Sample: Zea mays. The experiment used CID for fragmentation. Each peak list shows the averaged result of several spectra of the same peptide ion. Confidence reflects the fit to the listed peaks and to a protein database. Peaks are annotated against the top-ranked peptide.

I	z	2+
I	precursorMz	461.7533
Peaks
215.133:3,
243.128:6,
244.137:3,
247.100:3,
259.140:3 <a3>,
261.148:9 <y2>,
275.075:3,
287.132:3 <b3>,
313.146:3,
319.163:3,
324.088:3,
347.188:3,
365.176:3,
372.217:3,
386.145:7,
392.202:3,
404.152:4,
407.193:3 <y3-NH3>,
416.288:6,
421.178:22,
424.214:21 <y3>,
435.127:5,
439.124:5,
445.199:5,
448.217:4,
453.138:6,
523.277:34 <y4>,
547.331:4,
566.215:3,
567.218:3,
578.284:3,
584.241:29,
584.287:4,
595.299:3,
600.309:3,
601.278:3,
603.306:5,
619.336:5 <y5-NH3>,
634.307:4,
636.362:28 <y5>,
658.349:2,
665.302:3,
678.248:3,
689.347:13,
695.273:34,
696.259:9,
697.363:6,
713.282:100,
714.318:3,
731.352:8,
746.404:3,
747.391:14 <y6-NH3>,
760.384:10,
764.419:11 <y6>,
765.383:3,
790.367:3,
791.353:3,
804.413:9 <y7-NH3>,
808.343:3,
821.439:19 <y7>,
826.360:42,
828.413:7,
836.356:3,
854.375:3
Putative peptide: TGQIVYNK
P(correct): 99%
PTMs: none
Calculated mass: 921.4920 Da
Explained intensity: 28%
Bond coverage: 6 of 7
Residues the ladder does not order: N7-K8